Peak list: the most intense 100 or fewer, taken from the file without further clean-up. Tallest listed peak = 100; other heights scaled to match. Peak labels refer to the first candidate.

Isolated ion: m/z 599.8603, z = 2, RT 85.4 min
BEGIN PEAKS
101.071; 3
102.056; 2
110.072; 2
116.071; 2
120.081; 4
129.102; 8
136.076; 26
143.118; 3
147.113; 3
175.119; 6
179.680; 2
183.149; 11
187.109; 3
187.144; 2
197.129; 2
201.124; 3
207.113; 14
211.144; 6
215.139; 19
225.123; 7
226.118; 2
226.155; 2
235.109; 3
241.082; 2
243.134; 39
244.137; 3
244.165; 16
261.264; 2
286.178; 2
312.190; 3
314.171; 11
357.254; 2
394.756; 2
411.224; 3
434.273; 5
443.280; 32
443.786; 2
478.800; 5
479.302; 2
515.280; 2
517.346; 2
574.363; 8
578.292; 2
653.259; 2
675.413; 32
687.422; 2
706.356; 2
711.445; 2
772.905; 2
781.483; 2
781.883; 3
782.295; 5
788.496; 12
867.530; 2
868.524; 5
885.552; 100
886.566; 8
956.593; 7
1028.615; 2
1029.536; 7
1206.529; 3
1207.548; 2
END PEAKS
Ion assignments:
175.119 → y1
517.346 → y4
574.363 → y5
675.413 → y6
788.496 → y7
394.756 → y7^2
885.552 → y8
443.280 → y8^2
956.593 → y9
478.800 → y9^2
243.134 → b2
314.171 → b3
411.224 → b4
868.524 → y8-17
434.273 → y8-18^2
225.123 → b2-18
102.056 → a1
215.139 → a2
286.178 → a3
183.149 → int PI-28
211.144 → int PI
312.190 → int PIT
244.137 → b2 13C
479.302 → y9^2 13C
Top candidate: [+27.9949]-TIAPITGTIKR
Match probability: 0.75
Competing matches: T[+27.9949]IAPITGTIKR (confidence 0.05)
Positional isomers that this scan does not fully resolve.
Observed mass: 1197.706 Da

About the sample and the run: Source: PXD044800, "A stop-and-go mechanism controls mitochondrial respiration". In terms of species, the sample is from Saccharomyces cerevisiae. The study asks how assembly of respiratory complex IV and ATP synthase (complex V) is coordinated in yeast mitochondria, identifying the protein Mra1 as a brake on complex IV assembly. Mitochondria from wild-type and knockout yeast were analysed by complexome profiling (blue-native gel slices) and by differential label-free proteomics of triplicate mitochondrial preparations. Sample conditions: material: mitochondria. Protein cleavage by trypsin. Mass spectrometer: Orbitrap Exploris 480.